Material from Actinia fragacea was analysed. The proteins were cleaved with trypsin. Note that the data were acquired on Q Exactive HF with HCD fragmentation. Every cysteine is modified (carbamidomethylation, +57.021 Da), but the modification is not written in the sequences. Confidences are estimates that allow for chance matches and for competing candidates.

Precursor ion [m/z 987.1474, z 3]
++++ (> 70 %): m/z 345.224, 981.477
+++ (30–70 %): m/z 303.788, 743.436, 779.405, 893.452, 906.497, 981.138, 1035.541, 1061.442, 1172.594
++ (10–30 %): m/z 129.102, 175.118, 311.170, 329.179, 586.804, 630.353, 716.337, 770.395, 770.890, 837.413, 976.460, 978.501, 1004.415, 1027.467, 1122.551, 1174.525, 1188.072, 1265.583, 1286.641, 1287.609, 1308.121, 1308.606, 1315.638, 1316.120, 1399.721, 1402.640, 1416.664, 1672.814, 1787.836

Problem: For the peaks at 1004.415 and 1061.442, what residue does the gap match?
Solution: The spacing of 57.027 matches glycine (G), whose residue mass is 57.021.

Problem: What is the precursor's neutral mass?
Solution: That works out to 2958.420 Da: (m/z − 1.00728) × 3.

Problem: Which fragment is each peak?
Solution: 175.118 = y1 +R | 345.224 = y3 +GL | 630.353 = y6 +GID | 743.436 = y7 +L | 906.497 = y8 +Y | 1035.541 = y9 +E | 1172.594 = y10 +H | 586.804 = y10²⁺ | 1286.641 = y11 +N | 1399.721 = y12 +L | 779.405 = y14²⁺ +GT | 1672.814 = y15 +D | 893.452 = y16²⁺ +L | 978.501 = y18²⁺ +GI | 1122.551 = y20²⁺ +CQ | 1188.072 = y21²⁺ +M | 1316.120 = y23²⁺ +QQ | 329.179 = b3 +KAE | 716.337 = b6 +QQM | 1004.415 = b8 +CQ | 1061.442 = b9 +G | 1174.525 = b10 +I | 1287.609 = b11 +L | 1402.640 = b12 +D | 1787.836 = b16 | 1027.467 = b18²⁺ +HE | 1308.121 = b23²⁺ | 770.395 = y14-H2O²⁺ | 770.890 = y14-NH3²⁺ | 311.170 = b3-H2O | 981.138 = prec-H2O³⁺ | 981.477 = prec-NH3³⁺

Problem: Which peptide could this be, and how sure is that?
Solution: KAEQQMCQGILDGTLNHEYLGIDGLR
Chance of being right: 0.99
Other candidates: nothing close

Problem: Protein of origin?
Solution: Aspartate aminotransferase (LOC116291719, A0A6P8HQA5, Actinia tenebrosa), residues 57 to 82.

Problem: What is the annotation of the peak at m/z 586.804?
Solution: The ion at m/z 586.804 is y10²⁺, corresponding to the last 10 residues (HEYLGIDGLR), charge 2+.

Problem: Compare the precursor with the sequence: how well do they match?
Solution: The computed m/z is 987.1515; the error is therefore -4.2 ppm.